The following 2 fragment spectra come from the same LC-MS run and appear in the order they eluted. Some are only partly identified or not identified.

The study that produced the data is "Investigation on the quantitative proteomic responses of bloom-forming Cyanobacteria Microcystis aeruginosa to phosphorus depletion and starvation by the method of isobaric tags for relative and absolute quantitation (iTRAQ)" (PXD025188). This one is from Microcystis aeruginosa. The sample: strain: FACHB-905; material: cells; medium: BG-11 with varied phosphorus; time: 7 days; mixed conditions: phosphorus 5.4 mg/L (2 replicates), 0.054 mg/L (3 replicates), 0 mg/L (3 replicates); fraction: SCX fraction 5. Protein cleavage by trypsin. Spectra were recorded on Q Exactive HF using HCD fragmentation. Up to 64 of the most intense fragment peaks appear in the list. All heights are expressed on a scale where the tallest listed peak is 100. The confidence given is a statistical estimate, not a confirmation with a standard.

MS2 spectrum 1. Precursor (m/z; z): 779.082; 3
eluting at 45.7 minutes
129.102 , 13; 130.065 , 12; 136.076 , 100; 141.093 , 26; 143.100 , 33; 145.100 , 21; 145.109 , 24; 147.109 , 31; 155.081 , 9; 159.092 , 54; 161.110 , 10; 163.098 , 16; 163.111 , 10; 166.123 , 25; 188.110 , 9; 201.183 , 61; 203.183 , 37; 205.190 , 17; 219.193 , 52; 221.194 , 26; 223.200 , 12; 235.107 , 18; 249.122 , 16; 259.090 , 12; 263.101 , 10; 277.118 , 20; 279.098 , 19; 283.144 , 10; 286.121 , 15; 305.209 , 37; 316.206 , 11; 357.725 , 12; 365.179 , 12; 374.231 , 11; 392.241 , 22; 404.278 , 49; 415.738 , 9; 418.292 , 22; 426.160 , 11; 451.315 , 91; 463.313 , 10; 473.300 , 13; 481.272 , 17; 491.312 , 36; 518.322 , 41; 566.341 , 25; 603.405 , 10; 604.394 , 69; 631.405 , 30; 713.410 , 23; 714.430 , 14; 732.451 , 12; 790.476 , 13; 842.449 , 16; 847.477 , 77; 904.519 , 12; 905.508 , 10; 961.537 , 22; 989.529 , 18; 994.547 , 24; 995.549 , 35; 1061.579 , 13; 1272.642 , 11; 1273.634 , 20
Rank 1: (itraq8)-SVLWNGPMGVFEFDK(itraq8) as its M+1 isotope (99%)
Precursor neutral mass: 2334.224 Da (M+1 peak)
Peak labels: 159.092 Imm-W; 286.121 int GPM; 305.209 tag ion; 392.241 b1; 451.315 y1; 463.313 a2; 473.300 b2-H2O; 491.312 b2; 566.341 y2; 604.394 b3; 713.410 y3; 790.476 b4; 842.449 y4; 904.519 b5; 961.537 b6; 989.529 y5

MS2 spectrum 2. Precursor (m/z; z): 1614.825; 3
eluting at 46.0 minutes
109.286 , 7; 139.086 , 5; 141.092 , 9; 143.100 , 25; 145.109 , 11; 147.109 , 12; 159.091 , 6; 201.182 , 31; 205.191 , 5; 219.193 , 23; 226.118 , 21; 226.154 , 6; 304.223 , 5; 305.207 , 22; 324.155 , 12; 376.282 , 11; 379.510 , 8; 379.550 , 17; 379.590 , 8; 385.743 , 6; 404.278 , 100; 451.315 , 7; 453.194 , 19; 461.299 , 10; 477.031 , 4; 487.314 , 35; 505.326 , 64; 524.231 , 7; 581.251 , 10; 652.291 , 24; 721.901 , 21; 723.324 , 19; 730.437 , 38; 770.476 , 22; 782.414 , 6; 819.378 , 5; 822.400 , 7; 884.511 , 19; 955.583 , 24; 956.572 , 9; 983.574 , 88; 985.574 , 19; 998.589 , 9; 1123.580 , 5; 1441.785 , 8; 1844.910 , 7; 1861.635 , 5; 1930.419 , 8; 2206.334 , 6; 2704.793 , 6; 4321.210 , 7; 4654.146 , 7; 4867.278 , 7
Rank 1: (itraq8)-VTPQPGVPPEEAGAAVAAESSTGTWTTVWTDNLTDLDRYK(itraq8) as its M+3 isotope (60%)
Precursor neutral mass: 4841.453 Da (M+3 peak)
Peak labels: 159.091 Imm-W; 226.118 int PQ; 324.155 int PPE; 376.282 a1; 385.743 y3²⁺; 404.278 b1; 451.315 y1; 453.194 int PPEE; 487.314 b2-H2O; 505.326 b2; 524.231 int PPEEA; 581.251 int PPEEAG; 730.437 b4; 770.476 y3; 884.511 b6; 955.583 a7; 983.574 b7; 998.589 y5; 1441.785 y9